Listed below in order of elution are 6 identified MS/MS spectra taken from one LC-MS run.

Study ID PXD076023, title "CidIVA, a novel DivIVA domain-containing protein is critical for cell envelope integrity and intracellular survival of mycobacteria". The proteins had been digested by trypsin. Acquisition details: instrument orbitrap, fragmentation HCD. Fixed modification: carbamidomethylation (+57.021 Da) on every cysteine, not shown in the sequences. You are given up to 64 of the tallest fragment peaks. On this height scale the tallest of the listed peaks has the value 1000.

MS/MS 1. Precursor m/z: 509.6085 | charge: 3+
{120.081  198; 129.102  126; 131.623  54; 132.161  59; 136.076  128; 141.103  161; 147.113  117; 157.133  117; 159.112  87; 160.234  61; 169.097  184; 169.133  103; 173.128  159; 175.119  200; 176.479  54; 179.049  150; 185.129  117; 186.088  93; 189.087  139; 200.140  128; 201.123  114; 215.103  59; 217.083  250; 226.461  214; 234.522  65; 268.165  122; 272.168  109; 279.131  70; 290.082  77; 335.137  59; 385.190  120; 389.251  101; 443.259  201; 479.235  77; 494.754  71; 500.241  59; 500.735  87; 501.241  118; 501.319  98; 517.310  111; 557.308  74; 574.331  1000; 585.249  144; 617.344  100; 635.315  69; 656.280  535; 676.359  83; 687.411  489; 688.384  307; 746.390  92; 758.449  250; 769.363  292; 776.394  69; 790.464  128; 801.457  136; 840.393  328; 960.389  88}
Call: M[Oxidation]THQAAIALGQTLR
Confidence: secure, 98%
Modified residues: oxidation on M1
Peaks accounted for:
mz,ion
175.119,y1
389.251,y3
517.310,y4
574.331,y5
687.411,y6
758.449,y7
585.249,b5
656.280,b6
769.363,b7
385.190,b7(2+)
840.393,b8
557.308,y5-NH3
157.133,internal AI-CO
185.129,internal AI
186.088,internal GQ

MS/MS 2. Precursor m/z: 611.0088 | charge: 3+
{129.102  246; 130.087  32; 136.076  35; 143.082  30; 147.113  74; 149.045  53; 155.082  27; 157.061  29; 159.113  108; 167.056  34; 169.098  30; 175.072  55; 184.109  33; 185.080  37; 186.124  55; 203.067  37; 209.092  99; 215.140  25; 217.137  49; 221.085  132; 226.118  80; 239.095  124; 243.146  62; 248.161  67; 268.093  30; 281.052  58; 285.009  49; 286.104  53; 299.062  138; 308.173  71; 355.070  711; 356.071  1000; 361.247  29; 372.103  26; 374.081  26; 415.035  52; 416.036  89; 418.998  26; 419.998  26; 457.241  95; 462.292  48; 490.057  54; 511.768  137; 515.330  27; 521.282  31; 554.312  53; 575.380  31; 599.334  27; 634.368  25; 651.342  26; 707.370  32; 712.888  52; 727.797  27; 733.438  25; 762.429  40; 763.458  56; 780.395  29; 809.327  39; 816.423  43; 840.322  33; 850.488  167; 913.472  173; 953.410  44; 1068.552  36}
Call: LGHVNLVGKPGEDVAAVR
Confidence: probable, 90%
Modified residues: none
Peaks accounted for:
mz,ion
515.330,y5
816.423,y8
913.472,y9
457.241,y9(2+)
599.334,y12(2+)
712.888,y14(2+)
762.429,y15(2+)
554.312,y16(3+)
308.173,b3
521.282,b5
634.368,b6
733.438,b7

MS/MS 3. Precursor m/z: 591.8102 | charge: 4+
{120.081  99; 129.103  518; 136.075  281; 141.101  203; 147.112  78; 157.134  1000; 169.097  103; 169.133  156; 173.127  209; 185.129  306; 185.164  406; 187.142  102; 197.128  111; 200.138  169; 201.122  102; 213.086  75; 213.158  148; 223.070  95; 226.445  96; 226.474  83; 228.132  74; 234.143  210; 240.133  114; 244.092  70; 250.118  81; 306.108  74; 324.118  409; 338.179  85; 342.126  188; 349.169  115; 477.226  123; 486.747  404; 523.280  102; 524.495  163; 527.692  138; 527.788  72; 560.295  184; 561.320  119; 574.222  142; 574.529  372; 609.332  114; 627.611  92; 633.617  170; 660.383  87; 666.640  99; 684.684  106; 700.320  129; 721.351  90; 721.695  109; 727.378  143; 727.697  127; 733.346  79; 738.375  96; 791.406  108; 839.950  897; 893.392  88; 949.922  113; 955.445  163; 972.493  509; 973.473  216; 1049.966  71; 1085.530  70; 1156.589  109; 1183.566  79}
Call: AIEDEKPPTNIALPHEGLTYR
Confidence: probable, 90%
Modified residues: none
Peaks accounted for:
mz,ion
338.179,y2
609.332,y5
738.375,y6
972.493,y8
486.747,y8(2+)
1156.589,y10
839.950,y15(2+)
560.295,y15(3+)
727.378,y19(3+)
185.129,b2
721.351,y6-NH3
955.445,y8-NH3
157.134,a2
136.075,Y immonium

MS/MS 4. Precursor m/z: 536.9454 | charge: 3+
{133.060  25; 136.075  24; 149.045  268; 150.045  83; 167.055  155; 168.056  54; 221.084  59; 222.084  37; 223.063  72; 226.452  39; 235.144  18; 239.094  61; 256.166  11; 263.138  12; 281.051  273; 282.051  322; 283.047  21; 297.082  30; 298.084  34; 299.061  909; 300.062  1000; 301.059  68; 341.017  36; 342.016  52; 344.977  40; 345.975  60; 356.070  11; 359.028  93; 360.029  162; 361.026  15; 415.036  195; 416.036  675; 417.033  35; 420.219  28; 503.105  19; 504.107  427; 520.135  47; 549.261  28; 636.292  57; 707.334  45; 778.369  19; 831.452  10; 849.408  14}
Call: VYAALLEAAASESASR
Confidence: probable, 90%
Modified residues: none
Peaks accounted for:
mz,ion
420.219,y4
549.261,y5
636.292,y6
707.334,y7
778.369,y8
849.408,y9
263.138,b2
831.452,b8
235.144,a2
136.075,Y immonium

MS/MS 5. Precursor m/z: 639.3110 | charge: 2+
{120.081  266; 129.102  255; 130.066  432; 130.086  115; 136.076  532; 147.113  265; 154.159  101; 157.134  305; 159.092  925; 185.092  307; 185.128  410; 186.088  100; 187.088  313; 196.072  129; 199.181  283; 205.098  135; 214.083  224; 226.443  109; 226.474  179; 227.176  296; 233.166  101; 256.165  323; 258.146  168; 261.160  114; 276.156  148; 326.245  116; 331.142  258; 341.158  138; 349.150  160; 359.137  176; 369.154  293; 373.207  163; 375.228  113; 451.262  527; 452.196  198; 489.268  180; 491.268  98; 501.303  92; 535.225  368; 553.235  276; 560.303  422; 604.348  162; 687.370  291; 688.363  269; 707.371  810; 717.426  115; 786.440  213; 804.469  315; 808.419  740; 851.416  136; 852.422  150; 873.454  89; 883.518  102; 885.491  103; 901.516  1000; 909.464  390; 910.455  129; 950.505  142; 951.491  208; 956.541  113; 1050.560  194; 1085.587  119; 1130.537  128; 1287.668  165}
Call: [Gln->pyro-Glu]-QAWTTFANVEK
Confidence: secure, 99%
Modified residues: cyclisation to pyroglutamate on the N-terminus
Peaks accounted for:
mz,ion
147.113,y1
276.156,y2
375.228,y3
489.268,y4
560.303,y5
707.371,y6
808.419,y7
909.464,y8
369.154,b3
129.102,y1-H2O
130.086,y1-NH3
258.146,y2-H2O
452.196,b4-H2O
553.235,b5-H2O
341.158,a3
120.081,F immonium
159.092,W immonium

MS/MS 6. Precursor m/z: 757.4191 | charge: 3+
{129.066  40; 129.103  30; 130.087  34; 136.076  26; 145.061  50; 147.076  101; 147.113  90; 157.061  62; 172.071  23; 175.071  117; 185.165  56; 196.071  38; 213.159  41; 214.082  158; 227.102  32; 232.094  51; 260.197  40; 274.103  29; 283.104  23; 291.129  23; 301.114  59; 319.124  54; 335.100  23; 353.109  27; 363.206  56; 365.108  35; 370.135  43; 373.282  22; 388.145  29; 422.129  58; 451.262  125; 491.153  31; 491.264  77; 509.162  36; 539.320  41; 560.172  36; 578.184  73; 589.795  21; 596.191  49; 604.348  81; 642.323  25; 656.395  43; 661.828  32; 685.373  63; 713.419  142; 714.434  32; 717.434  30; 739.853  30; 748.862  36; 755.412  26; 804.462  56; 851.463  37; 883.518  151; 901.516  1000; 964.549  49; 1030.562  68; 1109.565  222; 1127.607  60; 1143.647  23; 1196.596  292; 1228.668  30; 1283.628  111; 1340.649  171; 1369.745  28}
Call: IVSTGVSGLSPEIM[Oxidation]GLGPIEAVK
Confidence: probable, 90%
Modified residues: oxidation on M14
Peaks accounted for:
mz,ion
147.113,y1
656.395,y6
713.419,y7
883.518,y9
1030.562,y10
1143.647,y11
1369.745,y13
685.373,y13(2+)
213.159,b2
901.516,b10
1127.607,b12
129.103,y1-H2O
130.087,y1-NH3
539.320,b6-H2O
1109.565,b12-H2O
185.165,a2
145.061,internal SG
227.102,internal PE